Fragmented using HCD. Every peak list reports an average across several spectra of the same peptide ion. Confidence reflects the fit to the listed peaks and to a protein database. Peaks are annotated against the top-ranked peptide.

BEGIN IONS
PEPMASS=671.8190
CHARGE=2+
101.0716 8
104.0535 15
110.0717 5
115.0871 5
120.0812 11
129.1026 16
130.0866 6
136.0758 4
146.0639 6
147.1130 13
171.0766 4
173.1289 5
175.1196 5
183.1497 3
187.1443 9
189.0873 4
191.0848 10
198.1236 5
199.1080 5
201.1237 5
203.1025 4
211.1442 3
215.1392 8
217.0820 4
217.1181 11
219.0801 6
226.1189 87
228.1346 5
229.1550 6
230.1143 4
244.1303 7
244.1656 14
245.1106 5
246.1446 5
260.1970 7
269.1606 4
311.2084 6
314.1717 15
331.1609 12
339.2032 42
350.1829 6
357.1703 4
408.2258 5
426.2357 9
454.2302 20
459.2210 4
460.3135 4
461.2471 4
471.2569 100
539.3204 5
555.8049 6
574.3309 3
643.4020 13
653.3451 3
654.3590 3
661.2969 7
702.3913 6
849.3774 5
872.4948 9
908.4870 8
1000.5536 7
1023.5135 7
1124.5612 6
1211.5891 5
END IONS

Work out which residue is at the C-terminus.
K, that is, lysine.

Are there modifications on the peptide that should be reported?
None.

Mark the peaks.
y1 +K = 147.1130, y2 +I = 260.1970, y4 +SI = 460.3135, y7 2+ +NNY = 426.2357, y8 +G = 908.4870, y9 +D = 1023.5135, y10 +T = 1124.5612, y11 +S = 1211.5891, b2 +MS = 219.0801, y1-H2O = 129.1026, y1-NH3 = 130.0866, a2 = 191.0848, immonium M = 104.0535, immonium Y = 136.0758

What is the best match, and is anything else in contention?
- MSTDGNNYSIIK | 99%

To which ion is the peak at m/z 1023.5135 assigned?
The peak at m/z 1023.5135 comes from y9, that is, the last 9 residues (DGNNYSIIK), charge 1+.

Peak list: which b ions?
b2.

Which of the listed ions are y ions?
y1, y2, y4, y7, y8, y9, y10 and y11.